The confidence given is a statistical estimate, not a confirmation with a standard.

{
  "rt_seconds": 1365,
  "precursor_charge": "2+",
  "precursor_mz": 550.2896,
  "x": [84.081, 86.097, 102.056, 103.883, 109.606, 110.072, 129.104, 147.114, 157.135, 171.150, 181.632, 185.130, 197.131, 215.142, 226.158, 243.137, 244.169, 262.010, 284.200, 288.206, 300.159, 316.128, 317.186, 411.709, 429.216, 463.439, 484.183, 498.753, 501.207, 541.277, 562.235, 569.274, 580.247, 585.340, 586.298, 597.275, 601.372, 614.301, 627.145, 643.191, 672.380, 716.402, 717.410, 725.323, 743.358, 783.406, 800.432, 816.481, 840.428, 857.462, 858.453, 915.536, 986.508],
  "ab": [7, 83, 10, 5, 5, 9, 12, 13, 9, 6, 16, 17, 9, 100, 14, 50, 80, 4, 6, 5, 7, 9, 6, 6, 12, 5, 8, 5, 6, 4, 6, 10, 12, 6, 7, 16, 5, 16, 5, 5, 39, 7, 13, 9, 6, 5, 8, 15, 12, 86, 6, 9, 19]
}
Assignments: 147.114 is y1; 244.169 is y2; 585.340 is y5; 672.380 is y6; 800.432 is y7; 857.462 is y8; 986.508 is y9; 243.137 is b2; 300.159 is b3; 129.104 is y1-H2O; 226.158 is y2-H2O; 783.406 is y7-NH3; 840.428 is y8-NH3; 725.323 is b7-H2O; 215.142 is a2; 316.128 is int. SNN; 429.216 is int. SNNI; 84.081 is immonium K-NH3; 86.097 is immonium L/I; 102.056 is immonium E
Best candidate: LEGQSNNIPK
P(correct): 0.99
Other candidates: none
PTMs: none | Formula: C46H78N14O17 | Explained intensity: 68% | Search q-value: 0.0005

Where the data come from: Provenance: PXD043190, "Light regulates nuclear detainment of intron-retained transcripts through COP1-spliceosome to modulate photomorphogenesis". Sample: Arabidopsis thaliana. Experimental condition: genotype: DCS3 overexpression (HA tag); treatment: immunoprecipitation bait DCS3 (HA tag). Proteins were cut into peptides with trypsin. Spectra were recorded on Orbitrap Fusion using HCD fragmentation.